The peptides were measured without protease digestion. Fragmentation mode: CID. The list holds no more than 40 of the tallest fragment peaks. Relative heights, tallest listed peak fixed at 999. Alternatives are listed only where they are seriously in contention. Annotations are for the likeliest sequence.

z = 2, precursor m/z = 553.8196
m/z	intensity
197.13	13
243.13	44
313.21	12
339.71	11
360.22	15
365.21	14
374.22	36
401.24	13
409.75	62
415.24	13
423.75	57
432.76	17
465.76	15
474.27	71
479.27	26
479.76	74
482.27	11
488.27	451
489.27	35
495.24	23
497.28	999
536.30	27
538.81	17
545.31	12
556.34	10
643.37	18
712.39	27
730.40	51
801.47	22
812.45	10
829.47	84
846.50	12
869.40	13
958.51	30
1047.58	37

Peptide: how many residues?
The peptide is 9 residues long.

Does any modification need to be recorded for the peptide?
No, none to report.

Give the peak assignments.
y2-H2O 243.13, b2 313.21, b6-H2O^2+ 365.21, b6^2+ 374.22, b7-NH3^2+ 415.24, b7^2+ 423.75, b8-H2O^2+ 479.27, b8-NH3^2+ 479.76, b8^2+ 488.27, parent-NH3^2+ 545.31, b4-NH3 556.34, b5-NH3 643.37, b6-NH3 730.40, b7-NH3 829.47, b7 846.50, b8-NH3 958.51

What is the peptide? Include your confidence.
- RRFLSSVEL (99%)